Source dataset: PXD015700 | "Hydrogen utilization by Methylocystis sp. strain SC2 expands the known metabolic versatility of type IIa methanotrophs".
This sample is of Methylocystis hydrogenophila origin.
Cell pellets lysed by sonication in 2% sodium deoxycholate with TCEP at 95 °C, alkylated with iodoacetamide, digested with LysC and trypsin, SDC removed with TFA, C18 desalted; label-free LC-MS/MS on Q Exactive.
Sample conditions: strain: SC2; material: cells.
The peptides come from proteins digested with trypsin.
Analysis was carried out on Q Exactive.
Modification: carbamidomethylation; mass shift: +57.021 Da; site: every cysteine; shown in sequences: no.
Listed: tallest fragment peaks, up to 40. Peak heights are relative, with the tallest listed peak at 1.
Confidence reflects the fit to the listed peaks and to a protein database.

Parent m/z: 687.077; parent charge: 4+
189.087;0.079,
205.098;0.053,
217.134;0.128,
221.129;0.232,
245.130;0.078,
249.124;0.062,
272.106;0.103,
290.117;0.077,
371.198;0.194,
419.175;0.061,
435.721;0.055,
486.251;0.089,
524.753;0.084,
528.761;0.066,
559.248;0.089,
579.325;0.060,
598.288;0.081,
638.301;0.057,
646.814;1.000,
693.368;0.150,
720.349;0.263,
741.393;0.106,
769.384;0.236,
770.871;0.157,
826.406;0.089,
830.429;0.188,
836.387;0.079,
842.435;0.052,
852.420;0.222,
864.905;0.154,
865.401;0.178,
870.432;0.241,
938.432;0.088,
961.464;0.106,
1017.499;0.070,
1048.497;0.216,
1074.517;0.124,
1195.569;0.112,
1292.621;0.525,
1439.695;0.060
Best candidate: AEGREP(ox)LTFGMTFPFSMHNYQLR
Conf.: 99%
Other possibilities: nothing close
Mods: oxidation on P6
Monoisotopic mass: 2744.2839 Da
Matched intensity: 89%
Peak annotations:
205.098: internal-FG
217.134: internal-FP-CO
221.129: internal-TF-CO
245.130: internal-FP
249.124: internal-TF
272.106: internal-GMT-H2O
290.117: internal-GMT
435.721: b8²⁺
524.753: y8²⁺
528.761: b10-H2O²⁺
579.325: y4
598.288: y9²⁺
646.814: y10²⁺
693.368: y5
720.349: y11²⁺
741.393: a7
769.384: b7
770.871: y12²⁺
830.429: y6
836.387: y13²⁺
842.435: a8
852.420: b8-H2O
864.905: y14²⁺
865.401: y14²⁺+i
870.432: b8
938.432: y15²⁺
961.464: y7
1017.499: b9
1048.497: y8
1074.517: b10
1195.569: y9
1292.621: y10
1439.695: y11